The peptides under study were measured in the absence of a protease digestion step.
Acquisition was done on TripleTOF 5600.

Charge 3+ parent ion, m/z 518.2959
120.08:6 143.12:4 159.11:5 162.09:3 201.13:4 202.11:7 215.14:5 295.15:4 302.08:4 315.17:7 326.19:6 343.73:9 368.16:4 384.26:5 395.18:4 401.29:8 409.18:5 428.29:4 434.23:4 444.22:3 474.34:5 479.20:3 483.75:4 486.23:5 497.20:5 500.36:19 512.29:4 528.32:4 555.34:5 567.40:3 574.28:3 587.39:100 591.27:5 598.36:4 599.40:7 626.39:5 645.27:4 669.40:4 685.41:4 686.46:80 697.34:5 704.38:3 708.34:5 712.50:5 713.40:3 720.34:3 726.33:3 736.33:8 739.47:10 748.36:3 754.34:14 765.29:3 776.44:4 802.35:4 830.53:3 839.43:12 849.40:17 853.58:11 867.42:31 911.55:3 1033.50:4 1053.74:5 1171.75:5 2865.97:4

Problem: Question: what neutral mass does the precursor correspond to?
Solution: 1551.866 Da, from (m/z − 1.00728) × 3.

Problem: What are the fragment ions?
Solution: 120.08 imm(F), 343.73 y6(2+), 368.16 int(YFG), 384.26 y3-17, 401.29 y3, 434.23 b7(2+), 483.75 b8(2+), 500.36 y4, 512.29 precursor-18(3+), 587.39 y5, 686.46 y6, 697.34 b5, 736.33 b6-18, 754.34 b6, 839.43 a7, 849.40 b7-18, 867.42 b7

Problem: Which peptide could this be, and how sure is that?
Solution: EKEYFGIVSVRIL, 99%

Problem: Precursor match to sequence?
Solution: A theoretical m/z of 518.2960 puts the error at -0.1 ppm.

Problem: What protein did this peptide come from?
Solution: Glycoprotein integral membrane protein 1 (GINM1, Q9NU53), residues 103 to 115.

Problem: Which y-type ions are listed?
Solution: y3, y4, y5 and y6.